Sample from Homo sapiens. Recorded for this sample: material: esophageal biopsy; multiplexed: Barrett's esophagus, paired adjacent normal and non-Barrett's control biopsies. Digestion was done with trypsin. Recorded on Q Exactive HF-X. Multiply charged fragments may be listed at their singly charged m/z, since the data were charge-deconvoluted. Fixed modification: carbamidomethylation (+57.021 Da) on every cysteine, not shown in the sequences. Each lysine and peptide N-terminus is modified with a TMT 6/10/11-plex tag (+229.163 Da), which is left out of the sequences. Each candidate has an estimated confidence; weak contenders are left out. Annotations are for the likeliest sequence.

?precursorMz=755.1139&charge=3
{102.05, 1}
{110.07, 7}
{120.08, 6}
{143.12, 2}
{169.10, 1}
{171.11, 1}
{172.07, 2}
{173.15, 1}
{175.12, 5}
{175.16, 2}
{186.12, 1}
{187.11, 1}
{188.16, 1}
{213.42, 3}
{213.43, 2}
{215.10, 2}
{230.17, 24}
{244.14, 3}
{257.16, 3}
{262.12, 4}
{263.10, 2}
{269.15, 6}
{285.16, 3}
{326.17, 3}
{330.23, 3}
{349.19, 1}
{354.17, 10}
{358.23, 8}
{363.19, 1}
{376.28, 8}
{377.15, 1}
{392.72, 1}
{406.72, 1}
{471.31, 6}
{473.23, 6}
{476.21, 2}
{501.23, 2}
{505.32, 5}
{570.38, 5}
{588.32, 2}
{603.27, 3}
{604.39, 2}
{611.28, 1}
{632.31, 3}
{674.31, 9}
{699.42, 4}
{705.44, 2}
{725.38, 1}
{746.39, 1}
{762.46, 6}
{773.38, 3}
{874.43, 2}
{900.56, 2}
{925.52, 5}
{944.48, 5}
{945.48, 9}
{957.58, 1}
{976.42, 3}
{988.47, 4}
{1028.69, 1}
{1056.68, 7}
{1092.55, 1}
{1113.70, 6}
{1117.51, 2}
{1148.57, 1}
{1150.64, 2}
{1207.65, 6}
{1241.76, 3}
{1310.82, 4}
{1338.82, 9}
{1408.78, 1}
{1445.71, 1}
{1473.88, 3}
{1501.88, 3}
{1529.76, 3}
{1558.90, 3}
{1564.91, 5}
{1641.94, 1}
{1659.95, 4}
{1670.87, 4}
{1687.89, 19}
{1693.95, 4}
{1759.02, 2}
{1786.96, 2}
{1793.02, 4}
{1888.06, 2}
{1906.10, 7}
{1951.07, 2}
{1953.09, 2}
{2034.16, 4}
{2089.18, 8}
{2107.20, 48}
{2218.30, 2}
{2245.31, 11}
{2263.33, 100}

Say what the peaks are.
- y1 +K, 376.28
- y2 +E, 505.32
- y3 +V, 604.39
- y4 +T, 705.44
- y5 +G, 762.46
- y6 +Y, 925.52
- y8 +PQ, 1150.64
- y9 +G, 1207.65
- y10 +K, 1564.91
- y11 +E, 1693.95
- y12 +V, 1793.02
- y13 +L, 1906.10
- b1 +Q, 358.23
- b2 +L, 471.31
- b3 +V, 570.38
- b4 +E, 699.42
- b5 +K, 1056.68
- b6 +G, 1113.70
- b8 +PQ, 1338.82
- b9 +Y, 1501.88
- b10 +G, 1558.90
- b11 +T, 1659.95
- b12 +V, 1759.02
- b13 +E, 1888.06
- b11-H2O, 1641.94
- a1, 330.23
- a5, 1028.69
- a8, 1310.82
- a9, 1473.88
- precursor, 2263.33
- immonium E, 102.05
- whole tag, 230.17

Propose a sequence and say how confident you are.
* QLVEKGPQYGTVEK (prob. 0.99)

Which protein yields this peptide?
Protein kinase C and casein kinase substrate in neurons protein 2 (PACSIN2, Q9UNF0), residues 68 to 81.

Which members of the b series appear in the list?
b1, b2, b3, b4, b5, b6, b8, b9, b10, b11, b12 and b13.

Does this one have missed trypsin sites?
1 found, after K5.

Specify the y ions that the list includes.
y1, y2, y3, y4, y5, y6, y8, y9, y10, y11, y12 and y13.